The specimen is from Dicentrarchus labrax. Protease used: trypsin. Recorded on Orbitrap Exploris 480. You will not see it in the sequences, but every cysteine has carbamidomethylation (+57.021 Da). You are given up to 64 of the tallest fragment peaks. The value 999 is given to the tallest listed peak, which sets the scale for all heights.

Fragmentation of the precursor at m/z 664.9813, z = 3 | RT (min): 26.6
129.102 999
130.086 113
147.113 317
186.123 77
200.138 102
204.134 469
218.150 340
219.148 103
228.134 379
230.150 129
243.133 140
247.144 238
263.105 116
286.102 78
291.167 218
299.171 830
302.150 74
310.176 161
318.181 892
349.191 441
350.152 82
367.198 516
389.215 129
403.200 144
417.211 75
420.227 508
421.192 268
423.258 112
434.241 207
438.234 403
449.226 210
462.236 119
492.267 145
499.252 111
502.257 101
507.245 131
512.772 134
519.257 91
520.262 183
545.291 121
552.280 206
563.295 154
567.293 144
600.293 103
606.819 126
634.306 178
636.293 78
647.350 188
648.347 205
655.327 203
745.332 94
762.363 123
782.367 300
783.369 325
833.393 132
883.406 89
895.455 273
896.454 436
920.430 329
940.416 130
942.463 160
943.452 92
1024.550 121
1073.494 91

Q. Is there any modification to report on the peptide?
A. No, none to report.

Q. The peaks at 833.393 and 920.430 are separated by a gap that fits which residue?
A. The peaks are 87.037 apart, matching serine (S) with residue mass 87.032.

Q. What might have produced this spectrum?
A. LNELRDNSMSAQTQEEK
Certainty: 99%
Other possibilities: none close

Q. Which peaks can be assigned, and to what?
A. 129.102: y1-18; 228.134: b2; 920.430: y8; 147.113: y1; 634.306: y5; 942.463: b8; 833.393: y7; 940.416: y16^2+; 762.363: y6; 130.086: y1-17; 200.138: a2; 745.332: y6-17; 1073.494: b9; 883.406: y15^2+